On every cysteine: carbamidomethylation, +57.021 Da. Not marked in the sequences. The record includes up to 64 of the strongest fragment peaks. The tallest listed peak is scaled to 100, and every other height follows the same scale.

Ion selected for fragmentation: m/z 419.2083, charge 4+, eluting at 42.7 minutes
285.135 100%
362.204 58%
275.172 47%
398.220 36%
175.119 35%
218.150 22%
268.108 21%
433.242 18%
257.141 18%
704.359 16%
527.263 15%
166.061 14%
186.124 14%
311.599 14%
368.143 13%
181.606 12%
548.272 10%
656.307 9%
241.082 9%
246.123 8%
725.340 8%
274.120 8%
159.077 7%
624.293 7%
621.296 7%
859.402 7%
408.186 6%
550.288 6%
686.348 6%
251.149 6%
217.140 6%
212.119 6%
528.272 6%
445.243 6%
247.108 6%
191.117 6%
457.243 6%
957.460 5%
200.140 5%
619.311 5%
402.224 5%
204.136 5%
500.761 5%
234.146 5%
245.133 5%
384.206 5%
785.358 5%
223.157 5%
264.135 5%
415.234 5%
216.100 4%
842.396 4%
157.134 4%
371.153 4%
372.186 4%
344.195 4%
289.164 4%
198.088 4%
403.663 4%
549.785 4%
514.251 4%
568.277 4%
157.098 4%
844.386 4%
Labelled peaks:
m/z 157.098: internal GV
m/z 159.077: internal AS
m/z 181.606: y4++
m/z 186.124: internal GK
m/z 198.088: internal ASG-H2O
m/z 200.140: y2-H2O
m/z 216.100: internal ASG
m/z 218.150: y2
m/z 223.157: internal HI-CO
m/z 251.149: internal HI
m/z 257.141: a2
m/z 264.135: b4++
m/z 275.172: y3
m/z 285.135: b2
m/z 344.195: y4-H2O
m/z 362.204: y4
m/z 372.186: internal EGKG
m/z 398.220: b3
m/z 415.234: y5-H2O
m/z 433.242: y5
m/z 445.243: y10++
m/z 500.761: y11-H2O++
m/z 514.251: b9++
m/z 527.263: b4
m/z 548.272: y6
m/z 621.296: b11++
m/z 656.307: b5
m/z 686.348: y8-H2O
m/z 704.359: y8
Suggested sequence: FHIEEEGKGVDASGAK
Match confidence: near certain, 99%
Chemical formula: C72H112N20O26 | Theoretical neutral mass: 1672.8057 Da | Error: -0.9 ppm | Intensity explained: 63%

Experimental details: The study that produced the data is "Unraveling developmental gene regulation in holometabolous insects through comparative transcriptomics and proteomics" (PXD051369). The biological source of the sample is Bombyx mori. Sample details: material: whole animal; time: egg, freshly laid (white); stage: egg. Proteins were cut into peptides with trypsin. The peptide ions were fragmented by HCD; the mass spectrometer was Orbitrap Exploris 480.